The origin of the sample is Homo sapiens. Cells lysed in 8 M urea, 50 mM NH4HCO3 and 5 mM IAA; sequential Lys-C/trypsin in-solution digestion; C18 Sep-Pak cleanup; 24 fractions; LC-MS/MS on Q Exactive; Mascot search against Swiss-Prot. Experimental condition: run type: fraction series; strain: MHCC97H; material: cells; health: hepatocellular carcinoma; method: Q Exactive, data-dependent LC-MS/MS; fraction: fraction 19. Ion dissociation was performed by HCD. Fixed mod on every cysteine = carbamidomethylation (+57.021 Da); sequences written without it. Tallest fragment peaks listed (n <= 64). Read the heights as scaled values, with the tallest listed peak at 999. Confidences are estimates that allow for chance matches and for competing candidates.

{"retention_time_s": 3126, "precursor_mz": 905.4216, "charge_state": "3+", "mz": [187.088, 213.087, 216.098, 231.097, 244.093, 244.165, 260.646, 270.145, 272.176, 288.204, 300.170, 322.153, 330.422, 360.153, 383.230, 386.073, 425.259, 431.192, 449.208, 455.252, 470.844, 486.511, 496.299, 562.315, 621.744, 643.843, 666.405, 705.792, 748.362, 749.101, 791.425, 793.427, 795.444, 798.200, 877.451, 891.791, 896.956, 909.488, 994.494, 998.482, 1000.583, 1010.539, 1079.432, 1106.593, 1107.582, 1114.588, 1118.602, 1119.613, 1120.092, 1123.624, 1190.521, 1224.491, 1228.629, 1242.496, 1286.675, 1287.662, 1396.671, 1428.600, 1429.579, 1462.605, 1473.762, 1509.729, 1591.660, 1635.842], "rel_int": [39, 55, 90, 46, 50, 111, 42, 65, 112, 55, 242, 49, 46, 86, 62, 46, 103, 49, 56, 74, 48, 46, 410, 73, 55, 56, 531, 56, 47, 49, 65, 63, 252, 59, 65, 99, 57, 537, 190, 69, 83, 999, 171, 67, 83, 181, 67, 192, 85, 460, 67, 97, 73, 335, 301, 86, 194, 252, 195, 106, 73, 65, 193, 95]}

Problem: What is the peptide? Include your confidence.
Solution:
* ETFAWCHFYWYLTNEGIAHLR, probability 0.99

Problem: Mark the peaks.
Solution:
213.087  b2-H2O
216.098  int(TN)
231.097  b2
244.093  int(NE)
288.204  y2
360.153  b3-H2O
425.259  y3
431.192  b4-H2O
449.208  b4
455.252  y8++
496.299  y4
562.315  y10++
621.744  b9++
643.843  y11++
666.405  y6
705.792  b10-H2O++
795.444  y7
909.488  y8
1010.539  y9
1079.432  b8
1106.593  y10-NH3
1123.624  y10
1224.491  b9-H2O
1242.496  b9
1286.675  y11
1428.600  b10
1591.660  b11
1635.842  y13